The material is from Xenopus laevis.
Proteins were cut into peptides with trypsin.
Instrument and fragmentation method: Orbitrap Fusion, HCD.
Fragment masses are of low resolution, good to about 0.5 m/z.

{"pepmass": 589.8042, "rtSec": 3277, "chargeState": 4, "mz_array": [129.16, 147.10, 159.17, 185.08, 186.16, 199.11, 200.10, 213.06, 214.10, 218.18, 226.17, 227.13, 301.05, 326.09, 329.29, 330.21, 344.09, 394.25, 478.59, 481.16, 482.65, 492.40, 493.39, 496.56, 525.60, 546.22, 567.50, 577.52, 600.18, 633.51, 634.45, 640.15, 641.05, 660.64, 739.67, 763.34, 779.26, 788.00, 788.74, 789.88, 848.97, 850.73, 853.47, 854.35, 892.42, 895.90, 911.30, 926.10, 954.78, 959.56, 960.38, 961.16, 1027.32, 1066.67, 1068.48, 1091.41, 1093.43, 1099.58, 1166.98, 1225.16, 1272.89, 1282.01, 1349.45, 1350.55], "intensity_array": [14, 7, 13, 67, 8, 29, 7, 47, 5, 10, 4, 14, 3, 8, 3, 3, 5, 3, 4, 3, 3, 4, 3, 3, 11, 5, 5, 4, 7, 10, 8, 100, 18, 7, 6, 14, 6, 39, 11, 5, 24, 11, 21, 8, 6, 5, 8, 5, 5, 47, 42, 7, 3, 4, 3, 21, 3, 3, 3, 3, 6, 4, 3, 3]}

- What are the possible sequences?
  VILIPDMPKEEAEKDATEEAK (99%)

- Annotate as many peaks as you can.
    640.15 y17³⁺
  185.08 a2
  213.06 b2
  959.56 y17²⁺
  788.00 y14²⁺
  853.47 y15²⁺
  1091.41 y10
  763.34 y7
  129.16 y1-H2O
  525.60 y14³⁺
  788.74 b14-H2O²⁺ or b14-NH3²⁺
  218.18 y2
  633.51 b11²⁺
  911.30 y16²⁺
  326.09 b3
  147.10 y1
  546.22 y10²⁺
  1349.45 y12

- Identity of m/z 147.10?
  The ion observed at m/z 147.10 is y1. It represents the last residue (K), charge 1+.